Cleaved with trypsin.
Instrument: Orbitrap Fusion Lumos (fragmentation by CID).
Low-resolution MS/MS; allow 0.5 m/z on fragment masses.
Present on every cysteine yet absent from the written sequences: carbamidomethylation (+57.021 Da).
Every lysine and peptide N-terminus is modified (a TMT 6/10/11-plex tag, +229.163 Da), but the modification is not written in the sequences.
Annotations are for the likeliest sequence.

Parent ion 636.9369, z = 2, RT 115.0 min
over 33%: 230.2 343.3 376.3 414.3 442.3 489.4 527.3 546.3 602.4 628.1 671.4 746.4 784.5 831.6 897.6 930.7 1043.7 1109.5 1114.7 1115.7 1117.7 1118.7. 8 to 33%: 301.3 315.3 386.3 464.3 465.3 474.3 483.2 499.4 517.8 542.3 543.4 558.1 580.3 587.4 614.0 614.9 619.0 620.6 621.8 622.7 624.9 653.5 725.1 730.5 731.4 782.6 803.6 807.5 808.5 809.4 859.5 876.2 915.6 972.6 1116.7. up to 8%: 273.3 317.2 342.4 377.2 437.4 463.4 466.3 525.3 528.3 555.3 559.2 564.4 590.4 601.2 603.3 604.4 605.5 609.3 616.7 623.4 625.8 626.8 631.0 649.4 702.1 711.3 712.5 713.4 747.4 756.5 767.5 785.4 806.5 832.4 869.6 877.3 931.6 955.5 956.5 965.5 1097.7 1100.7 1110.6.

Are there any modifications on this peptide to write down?
None.

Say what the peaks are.
831.6: y5, 376.3: y1, 930.7: y6, 489.4: y2, 628.1: p-H2O++, 442.3: b2, 343.3: b1, 784.5: b5, 897.6: b6, 414.3: a2, 602.4: y3, 671.4: b4, 730.5: y4, 543.4: b3, 315.3: a1, 731.4: y4 iso1, 653.5: b4-H2O, 832.4: y5 iso1, 767.5: b5-NH3, 603.3: y3 iso1, 377.2: y1 iso1, 756.5: a5, 869.6: a6, 931.6: y6 iso1, 785.4: b5 iso1, 525.3: b3-H2O

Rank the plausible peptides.
LVTQIIK (confidence 0.99)

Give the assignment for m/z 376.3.
mz=376.3; ion=y1; description=the last residue (K), charge 1+

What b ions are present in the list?
b1, b2, b3, b4, b5 and b6.

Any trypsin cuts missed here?
Zero missed sites.